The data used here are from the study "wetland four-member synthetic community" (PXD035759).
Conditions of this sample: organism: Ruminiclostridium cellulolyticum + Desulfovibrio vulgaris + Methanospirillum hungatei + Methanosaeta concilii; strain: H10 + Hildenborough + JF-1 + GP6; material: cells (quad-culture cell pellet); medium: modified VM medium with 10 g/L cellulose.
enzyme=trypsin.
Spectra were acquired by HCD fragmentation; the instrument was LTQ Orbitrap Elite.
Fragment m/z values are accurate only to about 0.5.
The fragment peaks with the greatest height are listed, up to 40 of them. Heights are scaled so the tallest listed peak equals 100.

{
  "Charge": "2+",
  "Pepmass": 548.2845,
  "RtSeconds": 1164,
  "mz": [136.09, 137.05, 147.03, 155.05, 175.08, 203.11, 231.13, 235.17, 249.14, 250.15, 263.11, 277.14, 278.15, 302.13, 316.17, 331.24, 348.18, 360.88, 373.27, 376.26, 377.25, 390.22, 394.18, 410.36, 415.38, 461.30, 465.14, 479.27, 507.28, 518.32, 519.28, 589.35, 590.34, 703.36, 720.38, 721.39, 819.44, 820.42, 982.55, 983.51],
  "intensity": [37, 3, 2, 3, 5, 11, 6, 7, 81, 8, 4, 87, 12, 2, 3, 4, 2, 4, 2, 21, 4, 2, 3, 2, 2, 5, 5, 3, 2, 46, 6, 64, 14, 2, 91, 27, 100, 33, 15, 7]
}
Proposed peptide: IYVMAGANTR [99%]
Calculated mass: 1094.5543 Da; Matched intensity: 85%; Bonds covered: 8 of 9; Source protein: Kelch repeat protein (Ccel_0108, B8I4E2); Position in protein: 242-251; Stretches of unproven order: N8-T9
Peak labels: 175.08 -> y1, 390.22 -> y3, 461.30 -> y4, 518.32 -> y5, 589.35 -> y6, 720.38 -> y7, 360.88 -> y7++, 819.44 -> y8, 410.36 -> y8++, 982.55 -> y9, 277.14 -> b2, 376.26 -> b3, 507.28 -> b4, 373.27 -> y3-NH3, 703.36 -> y7-NH3, 249.14 -> a2, 348.18 -> a3, 479.27 -> a4, 136.09 -> imm Y, 377.25 -> b3 iso1, 519.28 -> y5 iso1, 590.34 -> y6 iso1, 721.39 -> y7 iso1, 983.51 -> y9 iso1